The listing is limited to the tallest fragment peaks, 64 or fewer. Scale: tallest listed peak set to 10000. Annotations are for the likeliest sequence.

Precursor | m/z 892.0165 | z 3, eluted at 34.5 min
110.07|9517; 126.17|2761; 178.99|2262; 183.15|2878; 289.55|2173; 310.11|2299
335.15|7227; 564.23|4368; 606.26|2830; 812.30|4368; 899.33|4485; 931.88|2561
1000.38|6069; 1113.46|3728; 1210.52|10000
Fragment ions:
y2 +C[+57.0215]R 335.15
y5 +GGD 564.23
y8 +GYD 899.33
y9 +T 1000.38
y10 +L 1113.46
y11 +P 1210.52
y16(2+) 931.88
b7 812.30
H immonium 110.07
Possible peptides:
* IGNDHC[+57.0215]DPEC[+57.0215]EHPLTGYDGGDC[+57.0215]R, 90%
PTMs: carbamidomethylation on C6, carbamidomethylation on C10 and carbamidomethylation on C22; Precursor mass error: -0.1 ppm; Bonds covered: 7 of 22; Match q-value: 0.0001; Protein: Pappalysin-2 (PAPPA2, Q9BXP8); Residues: 591-613; Organism: Homo sapiens; Precursor neutral mass: 2673.028 Da

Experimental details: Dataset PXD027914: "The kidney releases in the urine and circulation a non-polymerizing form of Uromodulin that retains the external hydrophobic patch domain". Organism of origin: Homo sapiens. Sample conditions: material: urine; method: Orbitrap Exploris 480, FAIMS 3 compensation voltages, 180 min gradient. The proteins had been digested by trypsin. Fragmentation mode: HCD.